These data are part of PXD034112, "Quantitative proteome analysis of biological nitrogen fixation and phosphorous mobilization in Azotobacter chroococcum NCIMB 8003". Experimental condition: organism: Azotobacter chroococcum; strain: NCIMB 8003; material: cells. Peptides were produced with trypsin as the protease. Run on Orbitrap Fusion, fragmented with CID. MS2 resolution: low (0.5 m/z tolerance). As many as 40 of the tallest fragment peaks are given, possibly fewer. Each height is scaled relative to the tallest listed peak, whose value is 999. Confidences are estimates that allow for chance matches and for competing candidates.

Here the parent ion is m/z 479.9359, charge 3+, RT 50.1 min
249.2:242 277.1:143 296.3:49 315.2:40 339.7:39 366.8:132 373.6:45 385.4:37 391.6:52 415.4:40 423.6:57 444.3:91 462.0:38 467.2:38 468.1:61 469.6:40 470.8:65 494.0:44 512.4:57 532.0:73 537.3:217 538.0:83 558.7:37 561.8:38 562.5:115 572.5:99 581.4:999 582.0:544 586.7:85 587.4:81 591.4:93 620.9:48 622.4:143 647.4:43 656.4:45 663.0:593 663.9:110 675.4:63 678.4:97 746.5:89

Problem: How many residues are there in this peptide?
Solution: 12 amino acid residues.

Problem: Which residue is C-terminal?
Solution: Lysine [K].

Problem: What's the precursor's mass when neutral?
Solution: Taking the proton mass 1.00728 off the m/z and then multiplying by 3 gives 1436.786 Da.

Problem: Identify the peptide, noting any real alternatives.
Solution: IYVRDLSFEAPK - near certain

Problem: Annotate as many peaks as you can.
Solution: 315.2 [y3] | 444.3 [y4] | 591.4 [y5] | 678.4 [y6] | 339.7 [y6²⁺] | 581.4 [y10²⁺] | 663.0 [y11²⁺] | 277.1 [b2] | 647.4 [b5] | 562.5 [b9²⁺] | 572.5 [y10-H2O²⁺] | 249.2 [a2]

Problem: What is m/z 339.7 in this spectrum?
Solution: The identity of the m/z 339.7 peak is y6²⁺: the last 6 residues (SFEAPK), charge 2+.

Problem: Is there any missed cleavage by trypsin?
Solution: Missed after R4; count 1.

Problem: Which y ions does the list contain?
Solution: y3, y4, y5, y6, y10 and y11.

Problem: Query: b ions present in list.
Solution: b2, b5 and b9.